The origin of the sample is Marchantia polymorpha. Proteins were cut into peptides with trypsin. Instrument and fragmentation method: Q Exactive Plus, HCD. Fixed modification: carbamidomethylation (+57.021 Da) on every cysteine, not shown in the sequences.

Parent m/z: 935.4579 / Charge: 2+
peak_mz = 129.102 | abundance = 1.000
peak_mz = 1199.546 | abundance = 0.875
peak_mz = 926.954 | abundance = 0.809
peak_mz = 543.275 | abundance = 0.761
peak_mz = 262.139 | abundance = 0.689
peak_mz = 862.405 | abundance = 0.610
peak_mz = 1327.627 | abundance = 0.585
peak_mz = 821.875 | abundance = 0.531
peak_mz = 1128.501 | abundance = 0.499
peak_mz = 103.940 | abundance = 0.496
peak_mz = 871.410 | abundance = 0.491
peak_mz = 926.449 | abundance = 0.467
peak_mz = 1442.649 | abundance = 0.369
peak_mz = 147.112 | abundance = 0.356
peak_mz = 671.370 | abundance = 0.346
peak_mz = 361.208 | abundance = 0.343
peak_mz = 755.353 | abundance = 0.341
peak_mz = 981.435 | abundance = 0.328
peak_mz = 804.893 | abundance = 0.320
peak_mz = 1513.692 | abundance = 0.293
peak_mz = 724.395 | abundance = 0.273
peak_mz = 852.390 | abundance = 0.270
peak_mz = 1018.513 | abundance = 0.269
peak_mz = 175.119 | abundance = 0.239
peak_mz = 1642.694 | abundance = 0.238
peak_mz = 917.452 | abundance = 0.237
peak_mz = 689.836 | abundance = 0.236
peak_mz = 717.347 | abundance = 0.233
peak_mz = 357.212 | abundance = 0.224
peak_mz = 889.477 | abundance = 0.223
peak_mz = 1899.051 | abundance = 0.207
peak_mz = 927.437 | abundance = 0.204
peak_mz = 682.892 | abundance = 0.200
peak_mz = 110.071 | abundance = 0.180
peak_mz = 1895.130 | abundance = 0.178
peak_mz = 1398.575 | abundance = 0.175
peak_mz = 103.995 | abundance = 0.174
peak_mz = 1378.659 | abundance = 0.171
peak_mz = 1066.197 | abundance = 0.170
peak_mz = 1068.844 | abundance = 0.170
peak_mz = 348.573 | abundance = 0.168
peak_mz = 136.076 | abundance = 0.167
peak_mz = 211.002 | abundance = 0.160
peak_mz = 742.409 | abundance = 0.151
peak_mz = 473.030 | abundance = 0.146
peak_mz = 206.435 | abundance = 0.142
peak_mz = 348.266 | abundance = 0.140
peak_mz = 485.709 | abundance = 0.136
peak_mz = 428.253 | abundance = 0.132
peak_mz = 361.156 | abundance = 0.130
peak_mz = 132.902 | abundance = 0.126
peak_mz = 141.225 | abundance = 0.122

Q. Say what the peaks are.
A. 147.112 -> y1 | 262.139 -> y2 | 361.208 -> y3 | 852.390 -> y7 | 981.435 -> y8 | 1128.501 -> y9 | 1199.546 -> y10 | 1327.627 -> y11 | 1442.649 -> y12 | 1513.692 -> y13 | 821.875 -> y14²⁺ | 871.410 -> y15²⁺ | 357.212 -> b3 | 428.253 -> b4 | 543.275 -> b5 | 671.370 -> b6 | 742.409 -> b7 | 889.477 -> b8 | 1018.513 -> b9 | 1378.659 -> b12 | 689.836 -> b12²⁺ | 755.353 -> b13²⁺ | 804.893 -> b14²⁺ | 862.405 -> b15²⁺ | 129.102 -> y1-H2O | 724.395 -> b7-H2O | 926.449 -> prec-H2O²⁺ | 926.954 -> prec-NH3²⁺ | 361.156 -> TMQ internal

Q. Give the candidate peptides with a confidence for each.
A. KVEADKAFETMQMVDK
Confidence in the match: confident
Also possible: -

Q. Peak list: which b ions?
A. b3, b4, b5, b6, b7, b8, b9, b12, b13, b14 and b15.

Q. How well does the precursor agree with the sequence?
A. The calculated m/z comes out at 935.4579, for an error of 0.0 ppm.

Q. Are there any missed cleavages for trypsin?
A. Missed after K1 and K6; count 2.

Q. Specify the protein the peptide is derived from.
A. Hyaluronan/mRNA-binding protein domain-containing protein (AXG93_402s1140, A0A176WDL4), residues 353 to 368 (not unique: other genes encoding it, 1).